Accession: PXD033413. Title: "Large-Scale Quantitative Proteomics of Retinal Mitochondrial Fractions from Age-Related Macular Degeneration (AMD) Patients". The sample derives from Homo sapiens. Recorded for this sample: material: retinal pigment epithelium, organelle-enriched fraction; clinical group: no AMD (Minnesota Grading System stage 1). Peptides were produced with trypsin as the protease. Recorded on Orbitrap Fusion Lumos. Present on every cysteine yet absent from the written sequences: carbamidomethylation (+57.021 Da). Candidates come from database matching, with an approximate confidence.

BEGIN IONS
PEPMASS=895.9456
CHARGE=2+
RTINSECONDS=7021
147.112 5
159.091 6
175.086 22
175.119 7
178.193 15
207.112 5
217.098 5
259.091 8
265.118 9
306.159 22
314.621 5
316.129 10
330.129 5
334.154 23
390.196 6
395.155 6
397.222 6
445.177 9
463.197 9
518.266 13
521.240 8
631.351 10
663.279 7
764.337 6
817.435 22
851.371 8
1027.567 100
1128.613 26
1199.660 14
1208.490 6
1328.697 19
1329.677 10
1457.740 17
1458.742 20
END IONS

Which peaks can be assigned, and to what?
159.09 imm(W), 175.12 y1, 259.09 internal EE, 306.16 a2, 316.13 internal WE, 330.13 internal EEA, 334.15 b2, 397.22 internal PIW, 463.20 b3, 518.27 y4, 631.35 y5, 663.28 b5, 817.44 y6, 1027.57 y8, 1128.61 y9, 1199.66 y10, 1328.70 y11, 1457.74 y12, 1458.74 y12 13C

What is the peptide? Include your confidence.
FWEEATPIWITNQR
Reliability: 0.99
Next best: -

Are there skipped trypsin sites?
Count: 0.

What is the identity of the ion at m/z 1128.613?
m/z 1128.613 represents y9, namely the last 9 residues (TPIWITNQR), charge 1+.

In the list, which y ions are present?
y1, y4, y5, y6, y8, y9, y10, y11 and y12.

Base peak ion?
The annotation at m/z 1027.567 is y8, which stands for the last 8 residues (PIWITNQR), charge 1+.